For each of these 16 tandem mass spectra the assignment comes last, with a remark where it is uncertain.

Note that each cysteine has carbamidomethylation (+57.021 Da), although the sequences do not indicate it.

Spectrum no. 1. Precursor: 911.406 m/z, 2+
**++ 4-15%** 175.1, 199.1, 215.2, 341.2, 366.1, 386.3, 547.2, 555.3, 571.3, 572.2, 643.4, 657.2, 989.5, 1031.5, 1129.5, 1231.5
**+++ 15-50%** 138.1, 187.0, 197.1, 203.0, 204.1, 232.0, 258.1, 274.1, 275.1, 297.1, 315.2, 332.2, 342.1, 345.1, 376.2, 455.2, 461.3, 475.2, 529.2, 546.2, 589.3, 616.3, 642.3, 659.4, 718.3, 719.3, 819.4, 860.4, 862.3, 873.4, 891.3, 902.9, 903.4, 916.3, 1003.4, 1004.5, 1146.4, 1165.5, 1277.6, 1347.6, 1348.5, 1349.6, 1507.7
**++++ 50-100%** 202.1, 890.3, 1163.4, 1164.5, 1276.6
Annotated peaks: y2 +NK(me) (275.1), y4 +GE (461.3), y5 +Q (589.3), y6 +E (718.3), y8 +GD (890.3), y9 +I (1003.4), y10 +C (1163.4), y11 +L (1276.6), y12 +A (1347.6), y13 +C (1507.7), b2 +SN (202.1), b3 +L (315.2), b4 +C (475.2), b5 +A (546.2), b6 +L (659.4), b7 +C (819.4), b9 +IG (989.5), y2-NH3 (258.1), y3-H2O (386.3), y5-H2O (571.3), y5-NH3 (572.2), y8-NH3 (873.4), y10-NH3 (1146.4), b3-H2O (297.1), b5-NH3 (529.2), b6-NH3 (642.3), y6 isotope (719.3), y8 isotope (891.3), y9 isotope (1004.5), y10 isotope (1164.5), y11 isotope (1277.6), y12 isotope (1348.5)
ID: SNLCALCIGDEQGENK(me)
Probability: 35%
Alternatives: SNLCALCIGDEQGE(me)NK (prob. 20%); something unlisted (prob. 45%)
Localization is not certain.

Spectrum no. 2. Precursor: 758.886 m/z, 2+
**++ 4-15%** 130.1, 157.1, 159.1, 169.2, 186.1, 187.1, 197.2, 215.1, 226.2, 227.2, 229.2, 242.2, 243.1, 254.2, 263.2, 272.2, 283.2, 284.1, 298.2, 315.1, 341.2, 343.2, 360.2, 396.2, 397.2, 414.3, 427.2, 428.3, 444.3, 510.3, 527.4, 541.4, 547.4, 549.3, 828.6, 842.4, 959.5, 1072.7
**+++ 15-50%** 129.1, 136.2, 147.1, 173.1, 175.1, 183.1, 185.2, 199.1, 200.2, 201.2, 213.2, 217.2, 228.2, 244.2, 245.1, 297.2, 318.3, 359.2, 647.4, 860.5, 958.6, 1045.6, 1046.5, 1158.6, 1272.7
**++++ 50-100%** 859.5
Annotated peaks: y1 +R (175.1), y2 +E(me) (318.3), y5 +TID (647.4), y7 +PD (859.5), y8 +V (958.6), y9 +S (1045.6), y10 +L (1158.6), y11 +N (1272.7), b2 +MI (245.1), b3 +N (359.2), y1-H2O (157.1), b2-H2O (227.2), b3-H2O (341.2), b5-H2O (541.4), a2 (217.2), a4 (444.3), b3 isotope (360.2), y7 isotope (860.5), y8 isotope (959.5), y9 isotope (1046.5)
ID: MINLSVPDTIDE(me)R
Probability: 90%

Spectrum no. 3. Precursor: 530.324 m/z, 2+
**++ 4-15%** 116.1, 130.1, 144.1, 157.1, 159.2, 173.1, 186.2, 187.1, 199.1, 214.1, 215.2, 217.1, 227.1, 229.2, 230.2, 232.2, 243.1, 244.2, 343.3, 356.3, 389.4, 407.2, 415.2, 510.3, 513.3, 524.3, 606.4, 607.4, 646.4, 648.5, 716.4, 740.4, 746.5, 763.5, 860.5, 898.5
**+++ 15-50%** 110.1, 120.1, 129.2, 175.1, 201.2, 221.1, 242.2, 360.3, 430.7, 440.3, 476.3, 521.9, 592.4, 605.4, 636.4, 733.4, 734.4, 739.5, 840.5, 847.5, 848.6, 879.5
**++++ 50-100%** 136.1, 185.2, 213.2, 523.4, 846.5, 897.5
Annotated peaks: y1 +T (120.1), y7 (746.5), y8 +T (847.5), b2 +LV (213.2), b4 +TT (415.2), y2-H2O (230.2), a2 (185.2)
ID: LVTTGVLKQT
Probability: 55%
Alternatives: something unlisted (prob. 45%)

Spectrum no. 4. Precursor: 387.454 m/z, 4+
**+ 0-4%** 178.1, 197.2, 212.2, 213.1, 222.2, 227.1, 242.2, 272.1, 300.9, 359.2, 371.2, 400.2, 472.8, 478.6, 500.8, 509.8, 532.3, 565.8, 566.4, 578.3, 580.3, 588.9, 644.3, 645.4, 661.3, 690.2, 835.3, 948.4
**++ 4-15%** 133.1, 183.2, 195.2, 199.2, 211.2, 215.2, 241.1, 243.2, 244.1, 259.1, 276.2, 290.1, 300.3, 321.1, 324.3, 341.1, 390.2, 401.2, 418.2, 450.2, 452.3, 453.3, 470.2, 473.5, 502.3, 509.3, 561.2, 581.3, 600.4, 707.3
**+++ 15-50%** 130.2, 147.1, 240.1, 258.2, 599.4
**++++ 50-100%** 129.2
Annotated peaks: y1 +K (147.1), y2 +E (276.2), y4 +LL (502.3), y5 +P (599.4), y9 2+ (588.9), b7 (948.4), y1-H2O (129.2), y2-H2O (258.2), y5-H2O (581.3), y5 isotope (600.4)
ID: LKECCEKPLLEK
Probability: 90%

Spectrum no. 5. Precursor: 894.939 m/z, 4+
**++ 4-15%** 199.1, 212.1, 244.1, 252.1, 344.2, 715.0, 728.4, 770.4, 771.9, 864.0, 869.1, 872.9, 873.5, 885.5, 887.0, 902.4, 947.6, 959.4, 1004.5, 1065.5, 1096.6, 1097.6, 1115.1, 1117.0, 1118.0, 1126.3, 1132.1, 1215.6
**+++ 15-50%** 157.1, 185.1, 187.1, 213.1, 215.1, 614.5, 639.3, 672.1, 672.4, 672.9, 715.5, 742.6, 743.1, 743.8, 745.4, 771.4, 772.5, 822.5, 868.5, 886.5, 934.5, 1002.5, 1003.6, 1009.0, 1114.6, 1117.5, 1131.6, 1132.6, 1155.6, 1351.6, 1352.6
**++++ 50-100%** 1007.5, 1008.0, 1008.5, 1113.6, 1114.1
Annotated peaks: y3 2+ +VVR (187.1), y6 +AVA (614.5), y9 +GYL (947.6), y13 2+ (715.0), y14 2+ +D (772.5), y16 2+ +CV (902.4), y18 2+ +PN (1007.5), y19 2+ +D (1065.5), y20 2+ +P (1113.6), y20 3+ (743.1), b2 +LA (185.1), b8 (934.5), b12 (1351.6), y8-NH3 (873.5), a2 or y1-H2O (157.1), b10-H2O or y30 3+ (1131.6)
ID: LAENYKSQQSSDPDPNCVDRPVEGYLAVAVVR
Probability: 90%

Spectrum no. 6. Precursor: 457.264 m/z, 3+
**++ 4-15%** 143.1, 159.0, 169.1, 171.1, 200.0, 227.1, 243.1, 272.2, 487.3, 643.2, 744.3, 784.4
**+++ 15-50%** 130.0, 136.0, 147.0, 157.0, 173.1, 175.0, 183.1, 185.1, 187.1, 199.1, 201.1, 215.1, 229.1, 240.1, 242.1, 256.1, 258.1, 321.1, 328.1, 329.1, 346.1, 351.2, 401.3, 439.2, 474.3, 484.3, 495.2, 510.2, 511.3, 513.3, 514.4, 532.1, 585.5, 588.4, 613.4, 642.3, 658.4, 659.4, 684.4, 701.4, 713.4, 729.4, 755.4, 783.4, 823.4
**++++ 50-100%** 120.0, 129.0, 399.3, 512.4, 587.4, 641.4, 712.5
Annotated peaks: y1 +K (147.0), y3 +QA (346.1), y4 +Q (474.3), y5 +L (587.4), y6 +A (658.4), y7 +A (729.4), b3 +R(me)VE (399.3), b4 +L (512.4), b5 +E (641.4), b6 +A (712.5), b7 +A (783.4), y1-H2O (129.0), y2-NH3 (201.1), a1 (143.1), a2 (242.1), a5 (613.4), y5 isotope (588.4), b5 isotope (642.3), y6 isotope (659.4), b6 isotope (713.4), b7 isotope (784.4)
ID: R(me)VELEAALQQAK
Probability: 70%
Alternatives: RVE(me)LEAALQQAK (prob. 15%)
Localization is not certain.

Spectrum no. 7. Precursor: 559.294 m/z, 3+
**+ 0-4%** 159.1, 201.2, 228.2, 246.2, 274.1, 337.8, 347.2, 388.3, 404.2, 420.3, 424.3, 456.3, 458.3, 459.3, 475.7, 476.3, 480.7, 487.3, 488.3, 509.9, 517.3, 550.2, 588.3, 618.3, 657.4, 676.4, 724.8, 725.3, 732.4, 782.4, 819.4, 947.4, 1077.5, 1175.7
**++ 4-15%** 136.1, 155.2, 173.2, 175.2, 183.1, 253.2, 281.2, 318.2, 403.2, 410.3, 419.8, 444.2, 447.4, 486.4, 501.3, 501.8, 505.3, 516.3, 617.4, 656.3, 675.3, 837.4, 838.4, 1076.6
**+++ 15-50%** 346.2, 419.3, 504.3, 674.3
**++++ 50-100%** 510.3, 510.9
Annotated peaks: b3 +DAS (274.1), y2-H2O (228.2), y5-NH3 (488.3), a2 (159.1)
ID: DASKCLATGPGIASTVK
Probability: 80%
Alternatives: something unlisted (prob. 20%)

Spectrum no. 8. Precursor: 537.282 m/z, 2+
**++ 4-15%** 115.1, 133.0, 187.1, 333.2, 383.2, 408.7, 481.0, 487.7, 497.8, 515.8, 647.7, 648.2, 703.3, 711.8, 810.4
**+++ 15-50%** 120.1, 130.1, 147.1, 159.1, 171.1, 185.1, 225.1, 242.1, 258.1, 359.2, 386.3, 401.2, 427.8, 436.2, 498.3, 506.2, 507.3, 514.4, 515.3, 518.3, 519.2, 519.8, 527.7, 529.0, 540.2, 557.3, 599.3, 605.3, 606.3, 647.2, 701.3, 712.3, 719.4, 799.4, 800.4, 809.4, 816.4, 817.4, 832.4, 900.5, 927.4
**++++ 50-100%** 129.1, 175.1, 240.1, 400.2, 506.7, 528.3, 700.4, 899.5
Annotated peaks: y1 +R (175.1), y7 (817.4), b3 +QQE(me) (400.2), b4 +D (515.3), b8 (899.5), b2-NH3 (240.1), b3-NH3 (383.2), b4-NH3 (498.3), precursor-H2O 2+ (528.3), b3 isotope (401.2), b8 isotope (900.5)
ID: QQE(me)DVSVVR
Probability: 60%
Alternatives: SSPVRPSSEK (prob. 15%); QQED(me)VSVVR (prob. 5%); something unlisted (prob. 20%)

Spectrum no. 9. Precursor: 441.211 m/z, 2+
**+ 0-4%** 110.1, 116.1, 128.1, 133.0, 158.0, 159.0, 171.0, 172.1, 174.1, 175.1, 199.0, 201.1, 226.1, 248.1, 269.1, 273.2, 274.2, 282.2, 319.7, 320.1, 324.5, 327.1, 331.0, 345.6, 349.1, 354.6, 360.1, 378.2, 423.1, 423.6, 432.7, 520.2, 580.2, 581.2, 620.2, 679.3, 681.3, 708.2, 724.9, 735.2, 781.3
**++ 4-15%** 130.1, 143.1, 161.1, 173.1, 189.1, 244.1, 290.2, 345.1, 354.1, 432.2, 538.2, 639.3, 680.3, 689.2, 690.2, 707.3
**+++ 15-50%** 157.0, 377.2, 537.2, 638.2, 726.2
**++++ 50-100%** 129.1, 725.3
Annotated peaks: y1 +R(me) (189.1), y2 +T (290.2), y3 +S (377.2), y4 +C (537.2), y4 2+ (269.1), y5 +T (638.2), y5 2+ (319.7), y6 +S (725.3), b2 +GV (157.0), b3 +S (244.1), b4 +T (345.1), y2-NH3 (273.2), y4-NH3 (520.2), y6-H2O (707.3), b3-H2O (226.1), b4-H2O (327.1), a2 (129.1), y3 isotope (378.2), y4 isotope (538.2), y5 isotope (639.3), y6 isotope (726.2)
ID: GVSTCSTR(me)
Probability: 90%

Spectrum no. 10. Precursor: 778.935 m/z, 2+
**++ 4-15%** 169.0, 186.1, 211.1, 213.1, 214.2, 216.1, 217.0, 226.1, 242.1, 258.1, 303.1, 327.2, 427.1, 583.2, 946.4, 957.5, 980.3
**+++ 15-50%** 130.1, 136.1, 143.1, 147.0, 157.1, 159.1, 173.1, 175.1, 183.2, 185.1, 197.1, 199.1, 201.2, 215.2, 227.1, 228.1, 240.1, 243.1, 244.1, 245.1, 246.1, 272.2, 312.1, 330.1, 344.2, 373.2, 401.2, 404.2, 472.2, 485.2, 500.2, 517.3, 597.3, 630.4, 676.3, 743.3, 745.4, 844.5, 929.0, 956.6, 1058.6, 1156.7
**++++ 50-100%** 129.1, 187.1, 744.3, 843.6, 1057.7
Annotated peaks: y2 +NR(me) (303.1), y3 +T (404.2), y4 +L (517.3), y5 +I (630.4), y6 +N (744.3), y7 +V (843.6), y8 +I (956.6), y9 +T (1057.7), y10 +V (1156.7), b2 +GV (157.1), b3 +D (272.2), b4 +E (401.2), b5 +V (500.2), b6-H2O (583.2), a2 (129.1), a4 (373.2), a5 (472.2), y6 isotope (745.4), y7 isotope (844.5), y8 isotope (957.5), y9 isotope (1058.6)
ID: GVDEVTIVNILTNR(me)
Probability: 65%
Alternatives: something unlisted (prob. 35%)

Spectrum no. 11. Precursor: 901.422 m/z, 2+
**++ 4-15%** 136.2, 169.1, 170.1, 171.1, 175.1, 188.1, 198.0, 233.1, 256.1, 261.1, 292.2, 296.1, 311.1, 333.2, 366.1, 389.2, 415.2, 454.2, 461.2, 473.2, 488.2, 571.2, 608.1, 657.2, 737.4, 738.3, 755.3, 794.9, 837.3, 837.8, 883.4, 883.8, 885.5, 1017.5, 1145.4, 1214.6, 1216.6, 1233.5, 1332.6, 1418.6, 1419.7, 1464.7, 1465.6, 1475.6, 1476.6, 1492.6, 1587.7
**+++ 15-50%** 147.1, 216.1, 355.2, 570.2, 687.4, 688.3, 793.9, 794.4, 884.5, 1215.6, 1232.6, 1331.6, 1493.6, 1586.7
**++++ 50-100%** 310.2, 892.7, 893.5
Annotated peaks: no assignments
ID: no confident match

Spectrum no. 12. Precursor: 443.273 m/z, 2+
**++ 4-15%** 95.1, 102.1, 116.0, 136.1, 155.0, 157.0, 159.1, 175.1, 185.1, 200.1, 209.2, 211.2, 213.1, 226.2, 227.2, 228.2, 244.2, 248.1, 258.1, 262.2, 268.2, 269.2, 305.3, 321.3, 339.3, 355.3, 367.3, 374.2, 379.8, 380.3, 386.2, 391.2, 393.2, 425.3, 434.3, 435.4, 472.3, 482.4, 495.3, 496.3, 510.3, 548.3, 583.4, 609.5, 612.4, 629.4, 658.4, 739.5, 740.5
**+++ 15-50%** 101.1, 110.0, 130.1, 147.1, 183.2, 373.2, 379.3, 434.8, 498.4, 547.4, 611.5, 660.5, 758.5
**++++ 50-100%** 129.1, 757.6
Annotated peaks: y1 +K (147.1), y3 +E(me)T (391.2), y5 +GV (547.4), y6 +L (660.5), y7 +P (757.6), b2 +KP (226.2), b3 +L (339.3), b5 +GV (495.3), b7 +E(me)T (739.5), y1-H2O (129.1), y3-H2O (373.2), y4-H2O (472.3), b2-NH3 (209.2), b3-H2O (321.3), a1 (101.1), b4-NH3 or y7 2+ (379.3), precursor-H2O 2+ (434.3), y5 isotope (548.3), y7 isotope (758.5)
ID: KPLGVE(me)TK
Probability: 55%
Alternatives: something unlisted (prob. 45%)

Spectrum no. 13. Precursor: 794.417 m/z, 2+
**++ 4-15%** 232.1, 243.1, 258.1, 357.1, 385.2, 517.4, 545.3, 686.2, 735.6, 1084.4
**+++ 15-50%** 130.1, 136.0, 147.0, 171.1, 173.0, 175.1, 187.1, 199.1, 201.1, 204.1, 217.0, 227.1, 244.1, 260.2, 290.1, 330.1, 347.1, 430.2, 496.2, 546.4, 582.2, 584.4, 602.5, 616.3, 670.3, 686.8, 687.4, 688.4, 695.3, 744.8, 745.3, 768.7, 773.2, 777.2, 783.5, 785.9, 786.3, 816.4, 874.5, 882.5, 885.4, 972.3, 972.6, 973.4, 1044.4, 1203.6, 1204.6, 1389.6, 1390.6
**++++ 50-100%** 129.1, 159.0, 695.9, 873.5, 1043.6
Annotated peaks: y1 +K (147.0), y3 +LR(me) (430.2), y5 +QE (687.4), y6 +E (816.4), y7 +G (873.5), y8 +V (972.3), y9 +A (1043.6), y10 +C (1203.6), y10 2+ (602.5), y11 +W (1389.6), y11 2+ (695.3), y12 2+ +V (744.8), b2 +VV (199.1), b3 +W (385.2), b4 +C (545.3), b5 +A (616.3), y1-H2O (129.1), y5-NH3 (670.3), a2 (171.1), a3 (357.1), immonium W (159.0), y5 isotope (688.4), y7 isotope (874.5), y9 isotope (1044.4), y10 isotope (1204.6), y11 isotope (1390.6)
ID: VVWCAVGEQELR(me)K
Probability: 75%
Alternatives: VVWCAVGEQE(me)LRK (prob. 10%); something unlisted (prob. 15%)
Localization is not certain.

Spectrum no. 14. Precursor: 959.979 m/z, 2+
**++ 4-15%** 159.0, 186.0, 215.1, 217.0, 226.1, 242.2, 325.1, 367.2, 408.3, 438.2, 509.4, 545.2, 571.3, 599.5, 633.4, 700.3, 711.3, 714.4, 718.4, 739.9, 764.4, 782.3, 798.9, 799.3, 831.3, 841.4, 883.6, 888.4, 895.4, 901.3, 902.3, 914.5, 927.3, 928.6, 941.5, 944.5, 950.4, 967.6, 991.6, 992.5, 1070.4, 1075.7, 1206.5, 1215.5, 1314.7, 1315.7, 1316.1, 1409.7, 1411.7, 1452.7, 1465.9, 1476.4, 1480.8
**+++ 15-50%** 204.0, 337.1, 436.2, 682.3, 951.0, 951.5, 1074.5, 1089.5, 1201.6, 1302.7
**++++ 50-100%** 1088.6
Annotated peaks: y8 (991.6), y9 +P (1088.6), y10 +L (1201.6), y11 +T (1302.7), y12 +Y (1465.9), y15 2+ +PQV (895.4), b6 (718.4), b7 +L (831.3), b12 (1411.7), y5-H2O (633.4), y9-H2O (1070.4), b3-H2O (337.1), b4-H2O (436.2), b5-H2O (599.5), b6-H2O (700.3), precursor-H2O 2+ (951.0), y9 isotope (1089.5)
ID: EPQVYTLPPSRE(me)EMTK
Probability: 20%
Alternatives: EPQVYTLPPSREE(me)MTK (prob. 10%); EPQVYTLPPSR(me)EEMTK (prob. 10%); something unlisted (prob. 60%)
Localization is not certain.

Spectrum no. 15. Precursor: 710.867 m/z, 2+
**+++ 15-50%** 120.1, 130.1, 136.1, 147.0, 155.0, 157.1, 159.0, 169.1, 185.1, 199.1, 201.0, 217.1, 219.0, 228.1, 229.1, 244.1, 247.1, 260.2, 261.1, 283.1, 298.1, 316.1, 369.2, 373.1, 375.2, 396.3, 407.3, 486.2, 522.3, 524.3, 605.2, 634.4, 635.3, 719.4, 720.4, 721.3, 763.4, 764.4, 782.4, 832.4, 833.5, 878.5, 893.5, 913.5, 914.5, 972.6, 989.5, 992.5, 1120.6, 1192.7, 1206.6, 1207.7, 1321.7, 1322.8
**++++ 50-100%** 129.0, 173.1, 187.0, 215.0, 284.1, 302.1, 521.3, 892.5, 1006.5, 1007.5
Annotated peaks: no assignments
ID: unassigned

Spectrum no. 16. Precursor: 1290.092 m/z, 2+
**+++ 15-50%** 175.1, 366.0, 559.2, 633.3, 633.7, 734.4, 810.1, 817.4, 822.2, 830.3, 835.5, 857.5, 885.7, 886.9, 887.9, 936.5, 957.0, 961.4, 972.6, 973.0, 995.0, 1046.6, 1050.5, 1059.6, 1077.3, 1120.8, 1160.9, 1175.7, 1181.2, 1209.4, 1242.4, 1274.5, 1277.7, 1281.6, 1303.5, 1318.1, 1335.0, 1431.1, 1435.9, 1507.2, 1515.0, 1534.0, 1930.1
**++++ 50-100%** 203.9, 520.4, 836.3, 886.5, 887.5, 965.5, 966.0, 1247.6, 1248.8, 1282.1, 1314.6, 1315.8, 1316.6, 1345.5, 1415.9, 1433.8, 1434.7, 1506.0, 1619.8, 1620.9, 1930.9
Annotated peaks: y1 +R (175.1), y6 (520.4), y7 +I (633.3), y8 +T (734.4), y9 +T (835.5), y10 +H (972.6), y11 +S (1059.6), y13 +ST (1247.6), y15 +SV (1433.8), y17 +SV (1619.8), y20 +PNV (1930.1), y20 2+ (965.5), y24 2+ (1181.2), b13-H2O (1314.6), y13 isotope (1248.8), y15 isotope (1434.7), y17 isotope (1620.9)
ID: MSGE(me)CAPNVSVSVSTSHTTISGGGSR
Probability: 85%
Alternatives: something unlisted (prob. 15%)

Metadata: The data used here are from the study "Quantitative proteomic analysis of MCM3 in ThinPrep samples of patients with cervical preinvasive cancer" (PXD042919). This sample is of Homo sapiens origin. Pilot clinical proteomics study testing whether proteins measured in residual ThinPrep cervical cytology samples (notably MCM3 and EVPL) can discriminate women with no lesion (NILM), ASC-US and low-grade lesion or worse (≥LSIL). These runs are the label-free DDA shotgun analyses of individual patient ThinPrep samples, measured in monthly batches on two Orbitrap instruments; targeted PRM was used for quantification. enzyme=trypsin. Fragment m/z values are accurate only to about 0.5.